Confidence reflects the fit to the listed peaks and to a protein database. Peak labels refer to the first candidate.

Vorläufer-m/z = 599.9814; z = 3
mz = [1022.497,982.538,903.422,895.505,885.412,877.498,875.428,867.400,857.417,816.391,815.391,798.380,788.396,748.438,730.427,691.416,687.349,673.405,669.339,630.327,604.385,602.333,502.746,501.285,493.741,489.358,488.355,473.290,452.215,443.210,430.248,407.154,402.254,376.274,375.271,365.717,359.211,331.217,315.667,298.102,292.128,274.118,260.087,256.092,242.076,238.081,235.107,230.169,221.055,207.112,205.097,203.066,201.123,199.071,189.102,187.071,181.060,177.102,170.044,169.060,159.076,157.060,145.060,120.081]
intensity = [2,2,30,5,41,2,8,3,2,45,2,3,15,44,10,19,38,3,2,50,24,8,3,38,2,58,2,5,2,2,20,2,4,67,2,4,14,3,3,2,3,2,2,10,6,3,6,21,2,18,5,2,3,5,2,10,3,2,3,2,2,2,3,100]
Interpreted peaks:
y_1 +K[TMT6plex]: 376.274
y_2 +L: 489.358
y_3 +D: 604.385
y_4 +S: 691.416
y_5 +G: 748.438
y_6 +F: 895.505
y_7 +S: 982.538
b_1 +[TMT6plex]-E: 359.211
b_2 +A: 430.248
b_3 +A: 501.285
b_4 +E: 630.327
b_5 +G: 687.349
b_6 +E: 816.391
b_7 +S: 903.422
y_4-H2O: 673.405
y_5-H2O: 730.427
y_5-H2O^2: 365.717
y_6-H2O: 877.498
b_5-H2O: 669.339
b_6-H2O: 798.380
b_7-H2O: 885.412
a_1: 331.217
a_2: 402.254
a_3: 473.290
a_4: 602.333
a_6: 788.396
a_7: 875.428
int. GS: 145.060
int. EG-CO: 159.076
int. EG-H2O: 169.060
int. FG-CO: 177.102
int. EG: 187.071
int. SD: 203.066
int. FG: 205.097
int. SF-CO: 207.112
int. SF: 235.107
int. GSD-H2O: 242.076
int. GSD: 260.087
int. SFG-H2O: 274.118
int. SFG: 292.128
int. FGSD: 407.154
imm. F: 120.081
intact tag: 230.169
Interpretation: [TMT6plex]-EAAEGESFGSDLK[TMT6plex] (0.99)
Mods: a TMT 6/10/11-plex tag on the N-terminus and a TMT 6/10/11-plex tag on K13
Elemental formula: C72[13C]8H126N16[15N]2O28
Monoisotopic mass: 1796.9198 Da
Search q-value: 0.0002
From protein: Fungal lipase-type domain-containing protein (CHLRE_09g390615v5, A0A2K3DE56)
Protein positions: 26-38
Precursor neutral mass: 1796.922 Da

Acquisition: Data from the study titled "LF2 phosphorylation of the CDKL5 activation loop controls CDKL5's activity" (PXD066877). Sample source (organism): Chlamydomonas reinhardtii. Experimental condition: method: TMT 6-plex, Q Exactive Plus. The peptides result from digestion with trypsin. Frag. method: HCD.